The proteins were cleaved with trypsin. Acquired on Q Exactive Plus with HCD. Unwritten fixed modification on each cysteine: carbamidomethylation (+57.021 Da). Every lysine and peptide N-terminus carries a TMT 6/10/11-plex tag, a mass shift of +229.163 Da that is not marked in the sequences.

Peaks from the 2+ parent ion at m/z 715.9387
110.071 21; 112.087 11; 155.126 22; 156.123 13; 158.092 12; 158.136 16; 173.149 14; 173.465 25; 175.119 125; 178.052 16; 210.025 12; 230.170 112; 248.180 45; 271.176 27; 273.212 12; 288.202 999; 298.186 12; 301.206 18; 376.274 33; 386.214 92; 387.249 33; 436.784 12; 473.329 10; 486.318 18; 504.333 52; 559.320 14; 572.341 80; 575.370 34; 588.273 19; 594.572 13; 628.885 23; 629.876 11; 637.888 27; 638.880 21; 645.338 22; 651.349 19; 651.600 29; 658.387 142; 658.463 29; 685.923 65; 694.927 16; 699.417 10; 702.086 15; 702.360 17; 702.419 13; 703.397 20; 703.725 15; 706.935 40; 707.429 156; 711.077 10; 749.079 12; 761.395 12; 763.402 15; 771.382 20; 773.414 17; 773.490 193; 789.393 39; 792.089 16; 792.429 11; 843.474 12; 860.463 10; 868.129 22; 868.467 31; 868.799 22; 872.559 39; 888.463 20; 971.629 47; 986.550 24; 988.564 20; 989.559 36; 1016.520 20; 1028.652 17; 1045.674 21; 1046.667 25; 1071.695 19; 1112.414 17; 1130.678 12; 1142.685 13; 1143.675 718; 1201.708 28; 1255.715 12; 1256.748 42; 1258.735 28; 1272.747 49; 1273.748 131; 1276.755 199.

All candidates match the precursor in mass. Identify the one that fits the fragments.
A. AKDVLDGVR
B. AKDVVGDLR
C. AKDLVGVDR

Best fit: B
Looking at matched b and y ions, we get 12 for A, 18 for B and 9 for C.

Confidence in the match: near certain
Fragment ions: y1 = 175.119, y2 = 288.202, y5 = 559.320, y6 = 658.387, y7 = 773.414, y8 = 1130.678, b1 = 301.206, b2 = 658.463, b3 = 773.490, b4 = 872.559, b4++ = 436.784, b5 = 971.629, b5++ = 486.318, b6 = 1028.652, b7 = 1143.675, b7++ = 572.341, b8 = 1256.748, b8++ = 628.885, y1-NH3 = 158.092, y2-NH3 = 271.176, a1 = 273.212, p-H2O++ = 706.935, p-NH3++ = 707.429, R-NH3 immonium = 112.087, intact tag = 230.170